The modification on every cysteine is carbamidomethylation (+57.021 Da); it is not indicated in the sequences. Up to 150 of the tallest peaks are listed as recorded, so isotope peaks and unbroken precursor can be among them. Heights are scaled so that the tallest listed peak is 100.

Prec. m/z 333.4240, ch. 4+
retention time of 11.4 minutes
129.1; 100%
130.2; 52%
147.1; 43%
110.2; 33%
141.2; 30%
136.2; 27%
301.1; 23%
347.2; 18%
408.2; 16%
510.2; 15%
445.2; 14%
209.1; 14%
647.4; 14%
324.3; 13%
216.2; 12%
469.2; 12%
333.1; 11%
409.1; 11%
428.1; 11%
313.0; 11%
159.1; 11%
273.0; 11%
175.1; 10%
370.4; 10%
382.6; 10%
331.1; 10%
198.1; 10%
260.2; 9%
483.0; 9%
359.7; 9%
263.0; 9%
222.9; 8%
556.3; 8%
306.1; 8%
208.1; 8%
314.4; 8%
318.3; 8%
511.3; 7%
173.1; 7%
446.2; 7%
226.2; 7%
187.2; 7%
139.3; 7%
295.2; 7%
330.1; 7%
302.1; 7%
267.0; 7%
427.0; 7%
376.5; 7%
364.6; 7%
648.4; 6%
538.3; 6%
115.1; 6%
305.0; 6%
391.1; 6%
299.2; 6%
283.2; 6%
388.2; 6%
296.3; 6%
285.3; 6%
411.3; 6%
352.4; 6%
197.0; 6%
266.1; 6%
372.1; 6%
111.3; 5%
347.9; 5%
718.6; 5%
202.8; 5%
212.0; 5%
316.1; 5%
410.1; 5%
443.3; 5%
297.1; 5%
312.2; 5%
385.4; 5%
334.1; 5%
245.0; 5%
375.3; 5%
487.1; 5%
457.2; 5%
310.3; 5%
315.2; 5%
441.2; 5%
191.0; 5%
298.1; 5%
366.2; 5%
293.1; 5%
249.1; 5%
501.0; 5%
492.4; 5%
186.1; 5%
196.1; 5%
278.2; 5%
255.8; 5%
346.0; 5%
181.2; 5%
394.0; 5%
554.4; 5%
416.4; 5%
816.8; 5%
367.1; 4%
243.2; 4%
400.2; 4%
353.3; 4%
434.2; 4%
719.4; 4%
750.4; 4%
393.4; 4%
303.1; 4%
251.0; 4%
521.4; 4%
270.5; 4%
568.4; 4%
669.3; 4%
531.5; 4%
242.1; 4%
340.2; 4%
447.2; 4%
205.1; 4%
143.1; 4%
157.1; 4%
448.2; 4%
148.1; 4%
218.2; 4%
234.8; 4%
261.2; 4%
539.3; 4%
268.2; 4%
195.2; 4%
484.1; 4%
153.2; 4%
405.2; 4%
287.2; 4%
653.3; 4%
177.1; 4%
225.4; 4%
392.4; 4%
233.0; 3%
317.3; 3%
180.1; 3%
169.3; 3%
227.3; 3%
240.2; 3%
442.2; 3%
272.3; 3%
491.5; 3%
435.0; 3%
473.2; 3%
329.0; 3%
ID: ADSKNPAHYSIK
Confidence: 0.99
Runners-up: none
Mods: none | Precursor error: -0.6 ppm | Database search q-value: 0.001
Explained peaks: H immonium = 110.2 | y1-H2O = 129.1 | Y immonium = 136.2 | y1 = 147.1 | a2 = 159.1 | b2 = 187.2 | y2 = 260.2 | y5++ = 324.3 | y3 = 347.2 | y6++ = 359.7 | y7++ = 408.2 | y4 = 510.2 | y5 = 647.4 | y5 iso1 = 648.4

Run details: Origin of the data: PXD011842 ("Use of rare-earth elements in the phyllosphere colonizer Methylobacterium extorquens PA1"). Sample: Methylorubrum extorquens PA1. Recorded for this sample: strain: PA1; material: bacterial cells. The protease here was trypsin. Instrument: Orbitrap Fusion, HCD. MS2 resolution: low (0.5 m/z tolerance).